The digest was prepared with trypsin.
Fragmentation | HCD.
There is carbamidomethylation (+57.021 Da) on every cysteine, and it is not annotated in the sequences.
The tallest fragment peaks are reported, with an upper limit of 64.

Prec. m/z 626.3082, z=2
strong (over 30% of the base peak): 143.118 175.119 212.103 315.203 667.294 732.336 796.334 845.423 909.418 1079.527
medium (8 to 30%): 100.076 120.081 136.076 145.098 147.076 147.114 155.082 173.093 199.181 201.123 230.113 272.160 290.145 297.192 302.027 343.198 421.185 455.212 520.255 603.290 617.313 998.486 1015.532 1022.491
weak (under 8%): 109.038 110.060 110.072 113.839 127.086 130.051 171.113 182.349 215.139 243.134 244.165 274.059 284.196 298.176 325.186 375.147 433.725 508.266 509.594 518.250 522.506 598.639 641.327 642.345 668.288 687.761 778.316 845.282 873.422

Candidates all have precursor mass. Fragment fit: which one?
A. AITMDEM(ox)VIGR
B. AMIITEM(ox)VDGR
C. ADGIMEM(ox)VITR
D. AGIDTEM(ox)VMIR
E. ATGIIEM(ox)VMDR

E

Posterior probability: 0.99
Fragment matches: y1 175.12, y2 290.15, y3 421.19, y4 520.26, y5 667.29, y6 796.33, y7 909.42, y7++ 455.21, y8 1022.49, y9 1079.53, b2 173.09, b3 230.11, b4 343.20, y5-CH4SO 603.29, y6-CH4SO 732.34, y6-H2O 778.32, y7-CH4SO 845.42, y9-CH4SO 1015.53, b2-H2O 155.08, b3-H2O 212.10, b4-H2O 325.19, a2 145.10, a4 315.20, internal-GI-CO 143.12, internal-GI 171.11, internal-IE-CO 215.14, internal-IE 243.13, internal-TGI 272.16, internal-GII 284.20